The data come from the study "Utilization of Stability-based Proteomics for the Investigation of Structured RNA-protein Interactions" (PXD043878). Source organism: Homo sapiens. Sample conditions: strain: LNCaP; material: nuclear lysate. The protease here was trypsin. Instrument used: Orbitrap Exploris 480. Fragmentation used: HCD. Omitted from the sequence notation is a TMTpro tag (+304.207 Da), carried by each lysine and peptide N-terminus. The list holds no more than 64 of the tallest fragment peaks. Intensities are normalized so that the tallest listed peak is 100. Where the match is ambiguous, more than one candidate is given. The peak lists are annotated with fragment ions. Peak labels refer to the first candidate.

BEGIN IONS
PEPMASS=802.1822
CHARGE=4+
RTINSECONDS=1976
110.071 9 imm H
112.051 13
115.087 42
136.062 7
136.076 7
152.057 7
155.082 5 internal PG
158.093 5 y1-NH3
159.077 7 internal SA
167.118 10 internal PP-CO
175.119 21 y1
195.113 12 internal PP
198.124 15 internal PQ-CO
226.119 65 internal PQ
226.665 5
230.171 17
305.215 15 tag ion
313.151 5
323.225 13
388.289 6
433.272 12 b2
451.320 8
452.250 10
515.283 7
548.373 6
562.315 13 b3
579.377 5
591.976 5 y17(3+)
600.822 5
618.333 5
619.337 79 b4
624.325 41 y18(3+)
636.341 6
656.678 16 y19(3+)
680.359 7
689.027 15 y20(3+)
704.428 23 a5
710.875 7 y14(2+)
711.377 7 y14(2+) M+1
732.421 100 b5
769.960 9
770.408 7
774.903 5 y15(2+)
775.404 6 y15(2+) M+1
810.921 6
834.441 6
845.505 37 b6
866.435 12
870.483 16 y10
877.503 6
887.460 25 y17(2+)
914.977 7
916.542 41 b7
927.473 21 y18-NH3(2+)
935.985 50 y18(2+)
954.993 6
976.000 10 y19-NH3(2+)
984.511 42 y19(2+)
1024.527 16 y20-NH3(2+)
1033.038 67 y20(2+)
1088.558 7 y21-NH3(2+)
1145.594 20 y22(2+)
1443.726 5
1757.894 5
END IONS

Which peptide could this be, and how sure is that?
GAEGILAPQPPPPQQHQERPGAAAIGSAR
Reliability: confident

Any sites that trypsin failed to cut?
No missed cleavages.

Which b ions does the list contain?
b2, b3, b4, b5, b6 and b7.

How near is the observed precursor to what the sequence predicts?
The calculated m/z equals 802.1842; accordingly, the error equals -2.5 ppm.